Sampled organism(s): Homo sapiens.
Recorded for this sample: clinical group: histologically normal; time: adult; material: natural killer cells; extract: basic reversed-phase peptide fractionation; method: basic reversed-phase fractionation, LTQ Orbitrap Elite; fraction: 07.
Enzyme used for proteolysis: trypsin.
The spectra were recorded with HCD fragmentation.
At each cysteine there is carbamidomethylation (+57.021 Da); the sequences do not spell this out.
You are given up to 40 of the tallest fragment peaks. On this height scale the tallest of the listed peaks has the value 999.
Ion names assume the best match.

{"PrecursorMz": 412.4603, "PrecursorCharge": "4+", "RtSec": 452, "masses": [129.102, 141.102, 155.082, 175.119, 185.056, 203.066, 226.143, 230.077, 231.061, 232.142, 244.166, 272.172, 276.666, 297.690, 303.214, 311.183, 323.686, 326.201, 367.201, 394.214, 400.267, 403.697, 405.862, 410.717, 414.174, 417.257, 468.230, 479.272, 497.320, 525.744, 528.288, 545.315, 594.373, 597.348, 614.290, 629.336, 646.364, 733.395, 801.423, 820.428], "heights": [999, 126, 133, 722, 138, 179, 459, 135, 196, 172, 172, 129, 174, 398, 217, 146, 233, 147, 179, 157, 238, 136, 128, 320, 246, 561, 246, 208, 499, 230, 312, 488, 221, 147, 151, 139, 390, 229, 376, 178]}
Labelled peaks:
y1	175.119
y3	417.257
y4	545.315
y5	646.364
y7++	410.717
y4-NH3	528.288
y8++	468.230
y5++	323.686
y9++	525.744
y6	733.395
y2	303.214
b4-NH3	479.272
int(DD)	231.061
int(DS)	203.066
y6++	367.201
y7	820.428
b5	597.348
b2-NH3	311.183
y5-NH3	629.336
int(DS-H2O)	185.056
Peptide call: (+43.01)-KRPATDDSSTQNKR
Match probability: 0.99
Mods: carbamylation on the N-terminus
Backbone bonds with an ion: 9 of 13
Organism: Homo sapiens
Observed mass: 1645.812 Da